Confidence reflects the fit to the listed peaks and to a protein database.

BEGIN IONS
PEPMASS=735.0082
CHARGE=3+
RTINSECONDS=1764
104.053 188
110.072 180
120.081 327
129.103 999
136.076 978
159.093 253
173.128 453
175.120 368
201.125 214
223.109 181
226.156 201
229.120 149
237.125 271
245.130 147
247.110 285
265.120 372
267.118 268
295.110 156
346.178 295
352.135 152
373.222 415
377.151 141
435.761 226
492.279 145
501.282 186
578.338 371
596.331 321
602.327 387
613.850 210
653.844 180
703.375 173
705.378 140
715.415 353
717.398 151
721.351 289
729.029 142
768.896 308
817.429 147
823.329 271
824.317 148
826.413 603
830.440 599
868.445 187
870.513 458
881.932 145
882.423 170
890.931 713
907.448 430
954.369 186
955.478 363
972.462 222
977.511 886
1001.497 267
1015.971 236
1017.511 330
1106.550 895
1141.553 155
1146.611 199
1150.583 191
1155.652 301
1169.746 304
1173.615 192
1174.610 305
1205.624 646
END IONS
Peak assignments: y1 +R (175.12), y9^2 (596.33), y10^2 +D (653.84), y11^2 +V (703.38), y12^2 +M (768.90), y13^2 +D (826.41), y14^2 +E (890.93), y15^2 +Y (972.46), y16^2 +S (1015.97), y9-NH3 (1174.61), y14-H2O^2 (881.93), y14-NH3^2 (882.42), imm M (104.05), imm Y (136.08), imm W (159.09)
Proposed peptides:
  GDSYEDMVDKSVWQTMRR [0.99]
Mods: none | Elemental formula: C92H143N27O32S2 | Monoisotopic mass: 2201.9834 Da | Matched intensity: 26% | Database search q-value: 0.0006 | From protein: Protein-export membrane protein SecF (secF, A0A8S0WG93) | Precursor neutral mass: 2202.003 Da | Order not shown by the fragments: G1-D2, K10-R17
Probable co-eluting peptide: YTVEFDLTQPTR, 2+, precursor 735.37. Ions: b2 (265.12), y3 (373.22), y4 (501.28), y5 (602.33), y6 (715.42), y7 (830.44), y8 (977.51), y9 (1106.55), y10 (1205.62)

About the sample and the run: In terms of species, the sample is from Acididesulfobacillus acetoxydans. Sample conditions: strain: DSM 29876; material: cells; medium: anoxic basal medium with glycerol and yeast extract; time: mid-exponential phase; treatment: nitrate as electron acceptor (20 mM nitrate). The digesting enzyme was trypsin. Mass spectrometer: Orbitrap Exploris 480. Fragmentation method: HCD.